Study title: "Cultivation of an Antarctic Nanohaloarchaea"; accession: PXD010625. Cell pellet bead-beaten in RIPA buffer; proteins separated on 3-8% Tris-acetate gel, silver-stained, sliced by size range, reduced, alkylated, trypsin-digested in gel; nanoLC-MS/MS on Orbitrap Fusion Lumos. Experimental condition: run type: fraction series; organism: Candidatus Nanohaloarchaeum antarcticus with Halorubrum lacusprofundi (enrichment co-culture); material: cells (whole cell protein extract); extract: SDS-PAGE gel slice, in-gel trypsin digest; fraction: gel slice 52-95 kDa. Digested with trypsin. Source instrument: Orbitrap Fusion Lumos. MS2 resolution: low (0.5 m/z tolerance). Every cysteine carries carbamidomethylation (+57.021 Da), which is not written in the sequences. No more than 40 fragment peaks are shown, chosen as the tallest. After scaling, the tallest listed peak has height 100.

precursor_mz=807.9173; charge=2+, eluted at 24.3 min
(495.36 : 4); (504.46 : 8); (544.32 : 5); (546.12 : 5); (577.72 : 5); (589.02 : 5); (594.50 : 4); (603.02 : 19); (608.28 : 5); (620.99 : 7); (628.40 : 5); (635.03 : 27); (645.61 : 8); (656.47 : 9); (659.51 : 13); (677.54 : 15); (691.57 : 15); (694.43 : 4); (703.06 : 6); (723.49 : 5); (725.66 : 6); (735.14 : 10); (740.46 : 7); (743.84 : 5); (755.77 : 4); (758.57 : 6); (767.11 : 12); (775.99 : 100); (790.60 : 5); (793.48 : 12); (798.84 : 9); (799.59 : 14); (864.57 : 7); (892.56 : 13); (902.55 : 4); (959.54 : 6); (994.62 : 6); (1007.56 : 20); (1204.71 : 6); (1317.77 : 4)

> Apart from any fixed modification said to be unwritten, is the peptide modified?
Yes, as follows: oxidation on M10.

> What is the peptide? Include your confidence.
- ARLESVHVDM[+15.9949]NISK (secure)

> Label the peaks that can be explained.
y5 (608.28) | a6 (628.40) | b11^2 (635.03) | b6 (656.47) | b12^2 (691.57) | y12^2 (694.43) | y6 (723.49) | b13^2 (735.14) | b7 (793.48) | p-18^2 (798.84) | a8 (864.57) | b8 (892.56) | y8 (959.54) | b9 (1007.56)

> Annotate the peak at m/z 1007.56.
Peak m/z 1007.56 -> b9: the first 9 residues (ARLESVHVD), charge 1+.